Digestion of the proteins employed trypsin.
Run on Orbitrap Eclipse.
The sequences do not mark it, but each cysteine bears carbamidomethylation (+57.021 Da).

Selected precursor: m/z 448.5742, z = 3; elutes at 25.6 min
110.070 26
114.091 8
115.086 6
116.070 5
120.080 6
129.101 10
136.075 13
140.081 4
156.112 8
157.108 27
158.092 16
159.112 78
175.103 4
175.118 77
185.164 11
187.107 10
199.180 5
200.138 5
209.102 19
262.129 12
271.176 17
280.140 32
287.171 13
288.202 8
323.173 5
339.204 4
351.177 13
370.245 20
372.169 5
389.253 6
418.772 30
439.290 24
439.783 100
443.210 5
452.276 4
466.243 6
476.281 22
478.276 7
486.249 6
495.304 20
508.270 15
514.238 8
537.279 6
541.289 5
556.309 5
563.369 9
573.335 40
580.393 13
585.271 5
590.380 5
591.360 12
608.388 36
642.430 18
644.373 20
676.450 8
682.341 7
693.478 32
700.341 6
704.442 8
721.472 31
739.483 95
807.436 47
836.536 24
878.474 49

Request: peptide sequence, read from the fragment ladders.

Precursor m/z 448.5742, charge 3+, neutral mass 1342.701 Da.

Starting from water plus a proton (19.018), the y series reads from the C-terminus:
y1 175.118: +156.100 = R
y2 288.202: +113.084 = L/I
y3 389.253: +101.051 = T
y4 476.281: +87.028 = S
y5 573.335: +97.054 = P
y6 644.373: +71.038 = A
y7 807.436: +163.063 = Y
y8 878.474: +71.038 = A
Delta (MH+ - last y): 465.23 = a stretch that the mass alone does not identify

Starting from a proton (1.007), the b series reads from the N-terminus:
b2 187.107: +186.100 = a gap that could be S + V
b? 466.243: +279.136 = a stretch that the mass alone does not identify
b? 537.279: +71.036 = A
b? 700.341: +163.062 = Y

Reading, N- to C-terminus: [gap 186.100][gap 279.136]AYAPSTLR (unresolved stretches are given as masses). Leu and Ile weigh the same, so both are written L.

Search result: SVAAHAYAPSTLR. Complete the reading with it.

186.100 Da is SV, whose residues add up to 186.100.
279.136 Da is AAH, whose residues add up to 279.133.
Peptide mass: 1342.699 Da (calculated).

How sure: 0.99
Fragment ions: 110.070 = H immonium, 136.075 = Y immonium, 157.108 = y(1)-H2O, 158.092 = y(1)-NH3, 159.112 = a(2), 175.118 = y(1), 187.107 = b(2), 209.102 = internal-AH, 271.176 = y(2)-NH3, 280.140 = internal-AAH, 287.171 = y(5) 2+, 288.202 = y(2), 351.177 = internal-AAHA, 372.169 = internal-HAY, 389.253 = y(3), 466.243 = b(5), 476.281 = y(4), 508.270 = y(9) 2+, 537.279 = b(6), 556.309 = y(5)-NH3, 573.335 = y(5), 644.373 = y(6), 700.341 = b(7), 807.436 = y(7), 878.474 = y(8)